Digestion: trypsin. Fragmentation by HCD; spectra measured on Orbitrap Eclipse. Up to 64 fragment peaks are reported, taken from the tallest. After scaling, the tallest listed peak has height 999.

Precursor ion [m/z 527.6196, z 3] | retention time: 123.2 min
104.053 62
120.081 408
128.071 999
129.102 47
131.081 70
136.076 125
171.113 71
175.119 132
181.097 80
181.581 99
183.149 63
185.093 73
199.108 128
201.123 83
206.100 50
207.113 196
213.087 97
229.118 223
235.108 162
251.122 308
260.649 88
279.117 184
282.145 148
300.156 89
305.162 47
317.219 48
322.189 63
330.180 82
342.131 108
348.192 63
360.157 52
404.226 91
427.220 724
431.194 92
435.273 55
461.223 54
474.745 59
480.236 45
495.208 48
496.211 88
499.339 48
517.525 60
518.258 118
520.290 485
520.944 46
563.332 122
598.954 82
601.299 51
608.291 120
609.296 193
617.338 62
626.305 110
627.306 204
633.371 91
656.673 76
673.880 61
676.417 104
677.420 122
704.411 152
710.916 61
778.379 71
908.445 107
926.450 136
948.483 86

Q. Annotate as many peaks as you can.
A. 175.12 y1 | 322.19 y2 | 520.29 y4 | 260.65 y4++ | 633.37 y5 | 704.41 y6 | 617.34 y11++ | 673.88 y12++ | 235.11 b2 | 348.19 b3 | 778.38 b7 | 948.48 b9 | 305.16 y2-NH3 | 330.18 b3-H2O | 207.11 a2 | 360.16 int(PDF) | 431.19 int(PDFA) | 601.30 int(PDFAVA) | 120.08 imm(F)

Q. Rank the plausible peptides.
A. SFIPDFAVAIPTFR
Estimated confidence: 99%